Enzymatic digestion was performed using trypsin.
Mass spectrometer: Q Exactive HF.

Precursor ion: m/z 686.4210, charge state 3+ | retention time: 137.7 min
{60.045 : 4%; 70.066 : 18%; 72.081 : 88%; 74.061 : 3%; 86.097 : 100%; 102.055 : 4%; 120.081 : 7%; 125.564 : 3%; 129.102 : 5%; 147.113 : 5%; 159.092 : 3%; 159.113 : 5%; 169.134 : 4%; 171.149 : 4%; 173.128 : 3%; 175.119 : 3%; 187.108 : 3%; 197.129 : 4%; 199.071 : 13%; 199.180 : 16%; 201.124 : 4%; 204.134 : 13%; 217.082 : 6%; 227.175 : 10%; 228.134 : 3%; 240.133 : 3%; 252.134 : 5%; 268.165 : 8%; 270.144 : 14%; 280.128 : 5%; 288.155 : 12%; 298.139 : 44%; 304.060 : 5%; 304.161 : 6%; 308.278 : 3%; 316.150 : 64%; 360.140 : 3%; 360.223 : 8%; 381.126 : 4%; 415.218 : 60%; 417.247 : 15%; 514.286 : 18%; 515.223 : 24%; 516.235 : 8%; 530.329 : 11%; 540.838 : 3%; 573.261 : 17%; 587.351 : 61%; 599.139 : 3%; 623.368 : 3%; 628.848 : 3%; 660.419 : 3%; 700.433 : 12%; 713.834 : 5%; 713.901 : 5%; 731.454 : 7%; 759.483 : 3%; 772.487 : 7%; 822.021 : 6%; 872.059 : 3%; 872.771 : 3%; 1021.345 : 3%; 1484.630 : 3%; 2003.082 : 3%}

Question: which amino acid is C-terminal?
It is lysine (K).

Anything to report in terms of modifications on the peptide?
Yes, it has acetylation on the N-terminus.

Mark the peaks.
60.045: imm. S
70.066: imm. P
72.081: imm. V
74.061: y1(2+)
86.097: imm. L/I
102.055: a1
129.102: y1-H2O
147.113: y1
169.134: internal VP-CO
187.108: y2-NH3
197.129: internal VP
199.071: b2-H2O
199.180: internal LL-CO
204.134: y2
217.082: b2
227.175: internal LL
228.134: internal GLG
268.165: internal PVA
288.155: a3
298.139: b3-H2O
316.150: b3
360.223: y4
415.218: b4
417.247: y5
514.286: b5
530.329: y6
540.838: y12(2+)
587.351: y7
660.419: internal PRPIPV
700.433: y8
772.487: y16(2+)
822.021: y17(2+)

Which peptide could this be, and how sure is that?
[Acetyl]-SSVVVPRPIPVALLGLGGVGK (99%)

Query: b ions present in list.
b2, b3, b4 and b5.